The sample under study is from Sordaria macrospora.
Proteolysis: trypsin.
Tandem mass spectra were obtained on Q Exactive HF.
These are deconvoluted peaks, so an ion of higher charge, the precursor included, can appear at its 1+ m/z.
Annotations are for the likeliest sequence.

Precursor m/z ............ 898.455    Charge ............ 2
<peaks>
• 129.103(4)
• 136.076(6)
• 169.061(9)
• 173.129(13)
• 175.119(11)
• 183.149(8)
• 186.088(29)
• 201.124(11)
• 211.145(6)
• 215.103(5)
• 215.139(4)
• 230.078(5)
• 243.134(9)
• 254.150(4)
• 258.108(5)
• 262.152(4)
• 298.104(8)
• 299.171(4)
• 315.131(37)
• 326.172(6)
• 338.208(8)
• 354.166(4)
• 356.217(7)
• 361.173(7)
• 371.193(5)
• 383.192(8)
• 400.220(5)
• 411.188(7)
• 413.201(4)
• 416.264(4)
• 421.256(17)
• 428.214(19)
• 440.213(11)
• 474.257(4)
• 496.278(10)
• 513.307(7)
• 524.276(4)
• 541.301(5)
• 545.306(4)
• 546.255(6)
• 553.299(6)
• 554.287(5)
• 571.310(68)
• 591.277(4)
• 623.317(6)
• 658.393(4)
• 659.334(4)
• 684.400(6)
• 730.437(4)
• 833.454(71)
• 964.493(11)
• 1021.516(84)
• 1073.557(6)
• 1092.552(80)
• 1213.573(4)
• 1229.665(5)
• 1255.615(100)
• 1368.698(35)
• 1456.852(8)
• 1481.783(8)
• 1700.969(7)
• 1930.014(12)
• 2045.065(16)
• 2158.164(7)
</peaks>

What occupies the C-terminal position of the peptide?
Arginine, written R.

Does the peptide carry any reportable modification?
None.

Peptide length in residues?
Length: 16 residues.

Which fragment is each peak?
{"175.119": "y1 +R", "421.256": "y3 +VF", "623.317": "y5 +SD", "833.454": "y7 +PI", "964.493": "y8 +M", "1021.516": "y9 +G", "1092.552": "y10 +A", "1255.615": "y11 +Y", "1368.698": "y12 +L", "1481.783": "y13 +L", "186.088": "b2 +GQ", "315.131": "b3 +E", "428.214": "b4 +L", "541.301": "b5 +L", "169.061": "b2-NH3", "298.104": "b3-NH3", "411.188": "b4-NH3", "524.276": "b5-NH3", "400.220": "a4", "513.307": "a5", "173.129": "internal-IS-CO", "183.149": "internal-PI-CO", "201.124": "internal-IS", "211.145": "internal-PI", "215.103": "internal-DV", "215.139": "internal-EL-CO", "243.134": "internal-EL", "258.108": "internal-QE", "338.208": "internal-ELL-H2O", "356.217": "internal-ELL", "371.193": "internal-QEL", "413.201": "internal-PISD", "136.076": "Imm-Y"}

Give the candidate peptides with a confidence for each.
GQELLYAGMPISDVFR 99%

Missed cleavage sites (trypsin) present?
It has none.

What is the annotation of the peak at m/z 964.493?
The annotation at m/z 964.493 is y8, which stands for the last 8 residues (MPISDVFR), charge 1+.

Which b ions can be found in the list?
b2, b3, b4 and b5.